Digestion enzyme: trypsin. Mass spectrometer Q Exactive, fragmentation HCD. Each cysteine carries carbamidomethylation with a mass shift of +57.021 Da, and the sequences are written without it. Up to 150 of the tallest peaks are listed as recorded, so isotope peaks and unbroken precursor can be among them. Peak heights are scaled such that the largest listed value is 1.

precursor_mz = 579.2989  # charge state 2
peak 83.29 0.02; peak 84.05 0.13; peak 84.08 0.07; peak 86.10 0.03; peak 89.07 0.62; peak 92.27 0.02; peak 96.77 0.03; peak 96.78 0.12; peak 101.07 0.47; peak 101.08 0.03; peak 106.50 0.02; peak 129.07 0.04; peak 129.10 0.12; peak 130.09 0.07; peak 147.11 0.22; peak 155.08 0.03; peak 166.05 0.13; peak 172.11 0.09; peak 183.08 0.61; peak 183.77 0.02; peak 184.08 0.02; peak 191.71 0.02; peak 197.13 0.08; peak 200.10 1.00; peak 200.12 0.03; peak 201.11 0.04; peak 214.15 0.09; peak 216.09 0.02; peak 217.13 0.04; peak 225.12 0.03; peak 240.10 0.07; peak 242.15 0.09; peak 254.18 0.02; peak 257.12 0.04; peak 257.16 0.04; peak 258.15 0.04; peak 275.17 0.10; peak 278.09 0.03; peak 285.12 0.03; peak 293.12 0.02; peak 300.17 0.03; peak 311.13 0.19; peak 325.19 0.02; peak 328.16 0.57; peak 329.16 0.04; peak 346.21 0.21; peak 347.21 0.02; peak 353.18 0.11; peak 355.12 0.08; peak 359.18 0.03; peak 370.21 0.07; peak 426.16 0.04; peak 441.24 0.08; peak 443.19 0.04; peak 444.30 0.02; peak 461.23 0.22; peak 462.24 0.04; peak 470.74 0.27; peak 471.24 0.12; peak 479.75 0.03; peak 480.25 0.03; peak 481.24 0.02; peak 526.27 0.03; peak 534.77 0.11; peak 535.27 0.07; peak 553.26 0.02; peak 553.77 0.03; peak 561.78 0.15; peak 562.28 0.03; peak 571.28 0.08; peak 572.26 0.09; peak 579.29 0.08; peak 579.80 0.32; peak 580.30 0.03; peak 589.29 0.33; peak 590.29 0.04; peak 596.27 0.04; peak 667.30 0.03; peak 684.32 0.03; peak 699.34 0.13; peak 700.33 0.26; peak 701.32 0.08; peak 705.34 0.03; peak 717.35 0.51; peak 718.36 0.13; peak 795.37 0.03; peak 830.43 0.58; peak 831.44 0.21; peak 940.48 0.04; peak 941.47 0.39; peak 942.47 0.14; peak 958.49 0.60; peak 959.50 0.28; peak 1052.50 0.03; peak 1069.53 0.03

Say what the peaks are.
| m/z | ion |
|---|---|
| 84.05 | Imm-Q-NH3 |
| 84.08 | Imm-K-NH3 |
| 86.10 | Imm-L/I |
| 101.07 | Imm-Q |
| 129.10 | y1-H2O |
| 130.09 | y1-NH3 |
| 147.11 | y1 |
| 172.11 | a2 |
| 183.08 | b2-NH3 |
| 184.08 | b2-NH3 13C |
| 200.10 | b2 |
| 201.11 | b2 13C |
| 214.15 | int QI-CO |
| 242.15 | int QI |
| 257.12 | int QQ |
| 257.16 | y2-H2O |
| 258.15 | y2-NH3 |
| 275.17 | y2 |
| 300.17 | a3 |
| 311.13 | b3-NH3 |
| 328.16 | b3 |
| 329.16 | b3 13C |
| 346.21 | y3 |
| 347.21 | y3 13C |
| 359.18 | y6++ |
| 370.21 | int QQI |
| 441.24 | b4 |
| 443.19 | int QQDA |
| 461.23 | y4 |
| 462.24 | y4 13C |
| 470.74 | y8-H2O++ |
| 471.24 | y8-H2O++ 13C |
| 479.75 | y8++ |
| 480.25 | y8++ 13C |
| 534.77 | y9-H2O++ |
| 535.27 | y9-H2O++ 13C |
| 571.28 | y5-H2O |
| 572.26 | y5-NH3 |
| 589.29 | y5 |
| 590.29 | y5 13C |
| 699.34 | y6-H2O |
| 700.33 | y6-NH3 |
| 717.35 | y6 |
| 718.36 | y6 13C |
| 795.37 | b7-NH3 |
| 830.43 | y7 |
| 831.44 | y7 13C |
| 940.48 | y8-H2O |
| 941.47 | y8-NH3 |
| 942.47 | y8-NH3 13C |
| 958.49 | y8 |
| 959.50 | y8 13C |
| 1069.53 | y9-NH3 |

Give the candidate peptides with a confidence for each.
AQQIQQDAQK (prob. 99%)

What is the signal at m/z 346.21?
At m/z 346.21: y3, corresponding to the last 3 residues (AQK), charge 1+.

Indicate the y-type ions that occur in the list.
y1, y2, y3, y4, y5, y6, y7 and y8.

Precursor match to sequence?
With a calculated m/z of 579.2991, the error comes to -0.3 ppm.

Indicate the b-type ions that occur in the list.
b2, b3 and b4.